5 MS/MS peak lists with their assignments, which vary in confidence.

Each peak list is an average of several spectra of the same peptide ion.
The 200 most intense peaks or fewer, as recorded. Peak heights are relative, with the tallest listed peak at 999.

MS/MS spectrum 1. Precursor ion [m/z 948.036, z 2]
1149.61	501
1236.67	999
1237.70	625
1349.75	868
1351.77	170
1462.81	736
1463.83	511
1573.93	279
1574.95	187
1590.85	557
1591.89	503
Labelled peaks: y13 = 1236.67, y14 = 1349.75, y15 = 1462.81, y13 M+1 = 1237.70, y15 M+1 = 1463.83, y12 = 1149.61
Candidate: [+304.2054]-QILSGVNYASAAAGIR
P(correct): 0.90
Molecular formula: C76[13C]7H139N24[15N]O25
Theoretical neutral mass: 1894.0579 Da
Intensity explained: 71%
Bonds covered: 4 of 15
Protein's organism: Arabidopsis thaliana

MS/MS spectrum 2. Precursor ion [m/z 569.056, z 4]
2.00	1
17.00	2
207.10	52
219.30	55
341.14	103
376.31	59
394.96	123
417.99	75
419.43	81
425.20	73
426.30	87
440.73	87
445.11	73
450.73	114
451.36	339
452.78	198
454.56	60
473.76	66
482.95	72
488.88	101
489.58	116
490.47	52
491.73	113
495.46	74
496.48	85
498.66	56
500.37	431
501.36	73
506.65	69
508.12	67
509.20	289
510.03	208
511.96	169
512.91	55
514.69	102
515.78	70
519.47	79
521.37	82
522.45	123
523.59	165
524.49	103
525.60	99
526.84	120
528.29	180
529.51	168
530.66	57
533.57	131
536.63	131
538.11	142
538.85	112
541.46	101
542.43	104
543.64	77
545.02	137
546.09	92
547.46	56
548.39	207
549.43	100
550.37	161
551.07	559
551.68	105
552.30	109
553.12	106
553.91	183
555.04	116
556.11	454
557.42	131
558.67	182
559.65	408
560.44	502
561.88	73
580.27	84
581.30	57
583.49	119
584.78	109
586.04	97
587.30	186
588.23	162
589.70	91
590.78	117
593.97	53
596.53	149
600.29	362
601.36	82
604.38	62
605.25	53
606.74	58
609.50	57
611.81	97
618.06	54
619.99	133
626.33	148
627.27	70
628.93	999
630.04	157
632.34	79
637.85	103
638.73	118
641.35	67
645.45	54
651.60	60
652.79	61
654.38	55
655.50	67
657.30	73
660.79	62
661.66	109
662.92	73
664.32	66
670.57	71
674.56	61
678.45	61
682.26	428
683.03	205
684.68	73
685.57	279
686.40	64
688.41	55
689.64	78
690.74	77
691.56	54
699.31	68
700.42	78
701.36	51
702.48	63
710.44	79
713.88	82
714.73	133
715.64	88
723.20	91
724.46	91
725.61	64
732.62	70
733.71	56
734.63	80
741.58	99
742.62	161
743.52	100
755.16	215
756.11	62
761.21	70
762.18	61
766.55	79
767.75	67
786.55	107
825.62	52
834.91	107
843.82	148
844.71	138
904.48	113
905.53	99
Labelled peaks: y12²⁺ = 628.93, y10²⁺ = 551.07, a3 = 560.44, y9²⁺ = 500.37, y5 = 559.65, y11²⁺ = 600.29, y13²⁺ = 685.57, b9²⁺ = 587.30, b6 = 904.48, y15²⁺ = 786.55, b10²⁺ = 637.85, b4 = 702.48, b1 = 376.31
Candidate: [+304.2054]-AIVNSDLGVTPNNDGDVIR
P(correct): 0.99
Molecular formula: C89[13C]7H161N28[15N]O34
Theoretical neutral mass: 2272.1966 Da
Intensity explained: 23%
Bonds covered: 8 of 18
Protein's organism: Arabidopsis thaliana

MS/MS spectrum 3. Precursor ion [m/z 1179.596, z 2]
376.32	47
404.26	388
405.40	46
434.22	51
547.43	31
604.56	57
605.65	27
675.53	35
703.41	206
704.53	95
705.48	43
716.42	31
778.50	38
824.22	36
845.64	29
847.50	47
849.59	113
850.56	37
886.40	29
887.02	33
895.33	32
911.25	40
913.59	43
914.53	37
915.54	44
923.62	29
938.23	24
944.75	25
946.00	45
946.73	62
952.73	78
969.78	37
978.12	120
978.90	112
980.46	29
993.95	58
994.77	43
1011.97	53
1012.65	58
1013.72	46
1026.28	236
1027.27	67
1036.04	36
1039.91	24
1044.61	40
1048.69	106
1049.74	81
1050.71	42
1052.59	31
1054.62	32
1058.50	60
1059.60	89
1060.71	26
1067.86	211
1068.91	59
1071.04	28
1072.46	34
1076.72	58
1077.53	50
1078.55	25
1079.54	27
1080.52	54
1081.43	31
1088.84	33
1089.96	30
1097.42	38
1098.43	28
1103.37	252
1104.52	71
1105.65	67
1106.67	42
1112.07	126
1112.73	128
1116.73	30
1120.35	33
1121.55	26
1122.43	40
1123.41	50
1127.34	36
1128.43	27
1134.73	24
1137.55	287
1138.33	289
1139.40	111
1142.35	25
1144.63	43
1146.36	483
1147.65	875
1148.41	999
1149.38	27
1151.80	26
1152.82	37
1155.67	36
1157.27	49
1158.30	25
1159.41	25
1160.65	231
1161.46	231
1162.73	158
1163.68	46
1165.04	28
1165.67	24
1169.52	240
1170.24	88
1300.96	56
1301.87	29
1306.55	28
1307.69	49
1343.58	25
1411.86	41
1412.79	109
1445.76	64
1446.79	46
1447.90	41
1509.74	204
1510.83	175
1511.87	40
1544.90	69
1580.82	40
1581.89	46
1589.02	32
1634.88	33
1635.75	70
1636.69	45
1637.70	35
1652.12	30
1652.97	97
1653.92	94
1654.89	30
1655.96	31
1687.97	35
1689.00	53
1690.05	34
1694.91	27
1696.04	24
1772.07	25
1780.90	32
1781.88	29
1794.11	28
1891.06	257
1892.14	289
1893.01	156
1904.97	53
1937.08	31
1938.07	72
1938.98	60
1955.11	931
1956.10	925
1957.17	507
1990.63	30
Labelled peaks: b14 or y17 = 1955.11, y4 = 404.26, y10-NH3 = 1169.52, y13 = 1509.74, y13 M+1 = 1510.83, y17²⁺ = 978.12, b5 = 849.59, y12 = 1412.79, b7 = 1059.60, b14-NH3 = 1938.07, b6 = 946.73, y9 = 1058.50, b14-NH3 M+1 = 1938.98, b9 = 1300.96, a1 = 376.32, y14 M+1 = 1581.89, y4 M+1 = 405.40, b10 = 1447.90, y14 = 1580.82, b4 = 778.50, b5 M+1 = 850.56, b8-NH3 = 1155.67, b9 M+1 = 1301.87, y15 = 1694.91, b7 M+1 = 1060.71, y15 M+1 = 1696.04
Candidate: [+304.2054]-VPYNAPLIQFSSWM[+15.9949]GGDR
P(correct): 0.75
Next best: [+304.2054]-VPYNAPLIQFSSW[+15.9949]MGGDR (0.25)

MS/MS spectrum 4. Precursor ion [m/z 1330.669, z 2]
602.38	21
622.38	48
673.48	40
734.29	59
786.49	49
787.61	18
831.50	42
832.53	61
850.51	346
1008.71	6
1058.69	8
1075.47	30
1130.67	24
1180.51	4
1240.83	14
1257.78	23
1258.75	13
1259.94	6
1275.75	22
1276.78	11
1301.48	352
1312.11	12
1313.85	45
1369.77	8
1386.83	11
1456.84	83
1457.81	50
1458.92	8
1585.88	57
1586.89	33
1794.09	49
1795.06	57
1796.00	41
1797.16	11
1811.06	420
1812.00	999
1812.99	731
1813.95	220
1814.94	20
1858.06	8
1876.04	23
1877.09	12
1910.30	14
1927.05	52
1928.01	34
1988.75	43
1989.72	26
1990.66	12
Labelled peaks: y16 = 1812.00, y16 M+1 = 1812.99, y13 = 1456.84, b5-NH3 = 832.53, y14 = 1585.88, y16-H2O M+1 = 1795.06, y17 = 1927.05, y13 M+1 = 1457.81, y7 = 786.49, y16-H2O = 1794.09, b5-H2O = 831.50, y6 = 673.48, y17 M+1 = 1928.01, y14 M+1 = 1586.89, b7 = 1075.47, y11 = 1257.78, b9 = 1275.75, y5 = 602.38, y7 M+1 = 787.61, b9 M+1 = 1276.78
Candidate: [+304.2054]-NSDIDPQ[+0.9840]EAQQTLEIAEANLR
P(correct): 0.45
Next best: [+304.2054]-N[+0.9840]SDIDPQEAQQTLEIAEANLR (0.40)
Protein's organism: Arabidopsis thaliana

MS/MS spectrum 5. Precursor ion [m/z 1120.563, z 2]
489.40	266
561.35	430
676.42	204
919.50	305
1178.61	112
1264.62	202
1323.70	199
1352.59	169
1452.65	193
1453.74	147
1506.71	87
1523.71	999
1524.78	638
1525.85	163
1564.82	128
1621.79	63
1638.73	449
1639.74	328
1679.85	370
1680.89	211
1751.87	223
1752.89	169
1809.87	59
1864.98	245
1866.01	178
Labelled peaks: y15 = 1523.71, y15 M+1 = 1524.78, y16 = 1638.73, y5 = 561.35, b14 = 1679.85, y16 M+1 = 1639.74, b2 = 489.40, y18 = 1864.98, y17 = 1751.87, b14 M+1 = 1680.89, y6 = 676.42, y12 = 1264.62, y14 = 1452.65, y18 M+1 = 1866.01, y17 M+1 = 1752.89, y14 M+1 = 1453.74, b13 = 1564.82, y15-NH3 = 1506.71, y16-NH3 = 1621.79
Candidate: [+304.2054]-ALIDATSSGSDLEDESGIR
P(correct): 0.90
Molecular formula: C85[13C]7H154N25[15N]O38
Theoretical neutral mass: 2239.1123 Da
Intensity explained: 85%
Bonds covered: 8 of 18

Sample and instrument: Taxon: Arabidopsis thaliana. The fragments were produced by CID. Fragment tolerance: 0.5 m/z.